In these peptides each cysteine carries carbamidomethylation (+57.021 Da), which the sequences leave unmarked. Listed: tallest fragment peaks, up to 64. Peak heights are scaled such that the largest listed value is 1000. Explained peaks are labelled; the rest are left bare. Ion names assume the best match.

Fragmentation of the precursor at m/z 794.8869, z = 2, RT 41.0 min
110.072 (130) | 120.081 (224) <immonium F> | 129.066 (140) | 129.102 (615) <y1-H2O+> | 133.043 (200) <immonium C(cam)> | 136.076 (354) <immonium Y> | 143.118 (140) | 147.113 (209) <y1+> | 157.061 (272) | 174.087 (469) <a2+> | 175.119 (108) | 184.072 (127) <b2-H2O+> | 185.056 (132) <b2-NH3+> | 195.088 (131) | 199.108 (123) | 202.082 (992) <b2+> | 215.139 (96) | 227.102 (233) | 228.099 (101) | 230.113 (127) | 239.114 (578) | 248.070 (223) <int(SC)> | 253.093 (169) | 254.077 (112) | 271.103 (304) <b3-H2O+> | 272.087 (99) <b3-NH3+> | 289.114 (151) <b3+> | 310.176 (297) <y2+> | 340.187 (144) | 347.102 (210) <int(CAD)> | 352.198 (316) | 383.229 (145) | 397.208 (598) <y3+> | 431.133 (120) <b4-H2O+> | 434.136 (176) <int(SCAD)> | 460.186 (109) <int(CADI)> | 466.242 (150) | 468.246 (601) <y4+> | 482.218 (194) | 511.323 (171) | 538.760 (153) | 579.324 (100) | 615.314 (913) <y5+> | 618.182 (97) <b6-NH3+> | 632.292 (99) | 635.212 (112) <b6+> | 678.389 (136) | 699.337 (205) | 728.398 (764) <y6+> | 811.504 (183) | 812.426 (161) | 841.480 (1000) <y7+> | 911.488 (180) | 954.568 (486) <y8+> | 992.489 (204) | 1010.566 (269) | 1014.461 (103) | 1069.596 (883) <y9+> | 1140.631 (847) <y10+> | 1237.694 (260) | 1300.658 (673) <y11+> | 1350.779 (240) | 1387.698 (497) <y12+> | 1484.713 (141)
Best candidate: NSSCADILLFASYK (0.99)
Formula: C70H109N17O23S
Monoisotopic mass: 1587.7603 Da
Precursor mass error: -0.7 ppm
Source protein: Pre-mRNA-processing-splicing factor 8 (PRPF8, Q6P2Q9)
Organism: Homo sapiens

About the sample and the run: The sample comes from Homo sapiens. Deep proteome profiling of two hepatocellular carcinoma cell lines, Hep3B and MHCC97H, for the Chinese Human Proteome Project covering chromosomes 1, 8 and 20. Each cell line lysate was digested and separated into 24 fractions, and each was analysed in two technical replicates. Conditions of this sample: run type: fraction series; strain: Hep3B; material: cells; health: hepatocellular carcinoma; method: Q Exactive, data-dependent LC-MS/MS; fraction: fraction 11. Fragmentation by HCD.